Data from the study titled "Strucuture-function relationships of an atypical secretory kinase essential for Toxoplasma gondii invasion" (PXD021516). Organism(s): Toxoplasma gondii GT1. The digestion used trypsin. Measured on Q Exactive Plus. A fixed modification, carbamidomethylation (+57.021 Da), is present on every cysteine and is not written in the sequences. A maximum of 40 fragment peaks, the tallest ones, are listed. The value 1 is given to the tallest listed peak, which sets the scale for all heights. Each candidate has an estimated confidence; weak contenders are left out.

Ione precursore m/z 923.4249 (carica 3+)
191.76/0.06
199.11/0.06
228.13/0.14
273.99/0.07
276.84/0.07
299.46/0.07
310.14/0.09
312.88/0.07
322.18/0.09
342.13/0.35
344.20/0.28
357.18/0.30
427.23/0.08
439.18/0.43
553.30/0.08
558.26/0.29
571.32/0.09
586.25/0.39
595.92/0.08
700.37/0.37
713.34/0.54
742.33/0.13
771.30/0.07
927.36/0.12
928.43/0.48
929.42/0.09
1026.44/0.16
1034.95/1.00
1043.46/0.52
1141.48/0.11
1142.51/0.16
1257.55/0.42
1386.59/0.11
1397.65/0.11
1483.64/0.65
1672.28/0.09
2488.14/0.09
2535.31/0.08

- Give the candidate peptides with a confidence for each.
  1) VQEPVFPPDEFPEDVDTNPMYFR | very high, 99%

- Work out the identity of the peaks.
  228.13 b2, 310.14 internal PPD, 322.18 y2, 342.13 internal PDE, 344.20 internal PVF, 357.18 b3, 439.18 internal PPDE, 553.30 b5, 586.25 internal PPDEF, 700.37 b6, 713.34 y5, 742.33 y12^2+, 928.43 y7, 1026.44 y8-NH3, 1034.95 y17^2+, 1043.46 y8, 1142.51 y9, 1257.55 y10, 1386.59 y11, 1483.64 y12

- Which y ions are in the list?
  y2, y5, y7, y8, y9, y10, y11, y12 and y17.

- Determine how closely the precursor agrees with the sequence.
  The deviation from the calculated m/z of 923.4231 is +1.9 ppm.

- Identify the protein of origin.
  Rhoptry protein ROP8 (TGGT1_363030, A0A125YM50), residues 171 to 193.